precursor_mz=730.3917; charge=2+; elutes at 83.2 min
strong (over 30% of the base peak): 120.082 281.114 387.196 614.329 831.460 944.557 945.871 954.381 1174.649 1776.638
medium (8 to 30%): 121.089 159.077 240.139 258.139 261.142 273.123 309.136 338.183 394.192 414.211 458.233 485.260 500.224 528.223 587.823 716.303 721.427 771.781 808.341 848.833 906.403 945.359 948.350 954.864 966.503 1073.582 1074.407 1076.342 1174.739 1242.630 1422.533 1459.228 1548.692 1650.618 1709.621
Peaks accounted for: y7+ (831.460) | y8+ (944.557) | y9+ (1073.582) | y10+ (1174.649) | y10++ (587.823) | b9+ (966.503) | b11+ (1242.630) | y5-NH3+ (614.329) | a2+ (159.077) | a3+ (258.139) | int. SLH (338.183) | int. LHY (414.211)
Best candidate: DAVTELSLHYLAK
Confidence: high, 98%
Modifications: none
Calculated mass: 1458.7718 Da
Matched intensity: 32%
Backbone bonds with an ion: 6 of 12
Order taken from the database: D1-V3, S7-H9, Y10-L11, A12-K13

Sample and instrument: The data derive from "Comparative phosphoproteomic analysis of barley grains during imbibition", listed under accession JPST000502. Recorded for this sample: organism: Hordeum vulgare; strain: Golden Promise; material: embryo; extract: phosphopeptide enrichment (HAMMOC, titania). Digestion enzyme: trypsin. The instrument in this experiment was TripleTOF 5600.